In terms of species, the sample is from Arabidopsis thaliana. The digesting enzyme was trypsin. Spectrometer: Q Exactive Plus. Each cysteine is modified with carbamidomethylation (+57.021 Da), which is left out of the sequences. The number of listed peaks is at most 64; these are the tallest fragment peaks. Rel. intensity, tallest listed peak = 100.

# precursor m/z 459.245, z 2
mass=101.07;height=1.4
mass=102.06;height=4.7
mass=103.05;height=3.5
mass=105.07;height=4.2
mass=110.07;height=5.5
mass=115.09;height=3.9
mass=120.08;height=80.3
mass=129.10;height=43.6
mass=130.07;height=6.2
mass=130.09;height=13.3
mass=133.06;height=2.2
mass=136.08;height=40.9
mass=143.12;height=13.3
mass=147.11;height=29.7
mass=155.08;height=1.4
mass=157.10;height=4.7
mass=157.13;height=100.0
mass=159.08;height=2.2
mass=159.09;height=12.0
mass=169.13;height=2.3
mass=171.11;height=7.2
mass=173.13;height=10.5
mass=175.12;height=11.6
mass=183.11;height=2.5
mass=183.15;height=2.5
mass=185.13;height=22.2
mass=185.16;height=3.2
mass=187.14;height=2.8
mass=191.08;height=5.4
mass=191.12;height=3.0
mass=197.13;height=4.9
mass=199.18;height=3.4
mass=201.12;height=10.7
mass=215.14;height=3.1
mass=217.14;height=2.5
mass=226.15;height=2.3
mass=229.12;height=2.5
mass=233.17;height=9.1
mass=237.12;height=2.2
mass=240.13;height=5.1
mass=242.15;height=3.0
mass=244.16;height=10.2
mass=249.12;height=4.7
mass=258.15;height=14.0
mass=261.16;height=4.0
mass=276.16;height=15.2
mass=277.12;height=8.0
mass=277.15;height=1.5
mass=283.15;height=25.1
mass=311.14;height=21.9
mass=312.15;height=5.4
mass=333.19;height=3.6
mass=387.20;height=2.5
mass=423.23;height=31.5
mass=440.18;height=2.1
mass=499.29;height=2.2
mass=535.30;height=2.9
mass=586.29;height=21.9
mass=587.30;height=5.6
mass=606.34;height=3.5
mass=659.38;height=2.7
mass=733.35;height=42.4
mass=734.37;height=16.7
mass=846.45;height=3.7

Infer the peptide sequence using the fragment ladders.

Neutral mass 916.475 Da (precursor m/z 459.245, 2+).

y ladder (C-terminus first), start = water + proton (19.018):
y1 147.11: +128.09 = K
y2 276.16: +129.05 = E
y3 423.23: +147.07 = F
y4 586.29: +163.06 = Y
y5 733.35: +147.06 = F
y6 846.45: +113.10 = L/I
From the final y ion to the full peptide (MH+): 71.03 = A

The spectrum is assigned to ALFYFEK, calculated mass 916.469 Da. These steps cannot tell L from I.

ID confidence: confident
Matched peaks:
mz,ion
102.06,E immonium
120.08,F immonium
129.10,y1-H2O
130.09,y1-NH3
136.08,Y immonium
147.11,y1
157.13,a2
185.13,b2
233.17,internal LF-CO
249.12,internal FE-CO
258.15,y2-H2O
261.16,internal LF
276.16,y2
277.12,internal FE
423.23,y3
440.18,internal YFE
586.29,y4
733.35,y5
846.45,y6